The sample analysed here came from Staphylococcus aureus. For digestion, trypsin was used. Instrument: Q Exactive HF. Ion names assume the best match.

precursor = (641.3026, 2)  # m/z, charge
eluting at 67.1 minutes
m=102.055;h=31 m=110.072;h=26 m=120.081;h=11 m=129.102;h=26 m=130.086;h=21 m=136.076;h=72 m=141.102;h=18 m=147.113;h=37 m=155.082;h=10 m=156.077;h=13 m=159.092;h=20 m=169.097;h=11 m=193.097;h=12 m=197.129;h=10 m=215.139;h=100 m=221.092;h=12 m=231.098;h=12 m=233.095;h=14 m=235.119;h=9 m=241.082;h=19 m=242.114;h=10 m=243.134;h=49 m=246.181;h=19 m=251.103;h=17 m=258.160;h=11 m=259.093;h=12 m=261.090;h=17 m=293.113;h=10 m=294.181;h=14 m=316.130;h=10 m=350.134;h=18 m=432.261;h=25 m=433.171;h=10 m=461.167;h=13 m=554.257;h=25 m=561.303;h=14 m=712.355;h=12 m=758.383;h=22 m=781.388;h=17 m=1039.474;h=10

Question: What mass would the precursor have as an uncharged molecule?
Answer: From (m/z − 1.00728) × 2 we get 1280.591 Da.

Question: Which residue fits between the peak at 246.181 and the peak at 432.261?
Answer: For a gap of 186.080, the match is tryptophan (W), with residue mass 186.079.

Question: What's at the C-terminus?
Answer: The residue is lysine (K).

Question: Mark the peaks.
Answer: imm. E (102.055); y1-H2O (129.102); y1-NH3 (130.086); imm. Y (136.076); y1 (147.113); imm. W (159.092); int GY-CO (193.097); a2 (215.139); int GY (221.092); int EE-CO (231.098); int EE-H2O (241.082); b2 (243.134); y2 (246.181); int EE (259.093); int YE (293.113); int EW (316.130); int EGY (350.134); y3 (432.261); y4 (561.303); y6 (781.388); y8 (1039.474)

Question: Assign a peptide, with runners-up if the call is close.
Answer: LEEEGYEWVK
Confidence: 0.99

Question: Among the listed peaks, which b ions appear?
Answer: b2.

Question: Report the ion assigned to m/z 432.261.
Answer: Ion: y3. m/z: 432.261. Corresponds to the last 3 residues (WVK), charge 1+.

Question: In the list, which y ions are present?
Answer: y1, y2, y3, y4, y6 and y8.